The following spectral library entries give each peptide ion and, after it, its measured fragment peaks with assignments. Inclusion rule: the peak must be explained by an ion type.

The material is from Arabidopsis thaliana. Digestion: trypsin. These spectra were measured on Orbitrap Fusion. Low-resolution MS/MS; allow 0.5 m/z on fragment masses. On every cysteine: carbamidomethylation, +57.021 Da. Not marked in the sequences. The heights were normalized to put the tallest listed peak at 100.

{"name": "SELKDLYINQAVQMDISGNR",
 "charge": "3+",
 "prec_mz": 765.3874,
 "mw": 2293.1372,
 "peaks": [[1090.6,46,"y10"],[1076.5,20,"b9"],[1020.5,39,"y9 13C"],[1019.5,72,"y9"],[1002.5,22,"y9-NH3"],[963.5,26,"b8 13C"],[962.5,54,"b8"],[921.4,48,"y8 13C"],[920.4,100,"y8"],[904.4,15,"y8-NH3 13C"],[903.4,34,"y8-NH3"],[849.5,56,"b7"],[793.4,20,"y7 13C"],[792.4,76,"y7"],[686.3,20,"b6"],[662.2,17,"y6 13C"],[661.3,38,"y6"],[638.5,20,"b11 2+"],[602.7,32,"b10 2+"],[573.3,14,"b5"],[547.4,16,"y5 13C"],[546.3,35,"y5"],[433.2,29,"y4"],[425.3,28,"b7 2+"],[136.0,23,"imm Y"]]}
Reliability: 0.99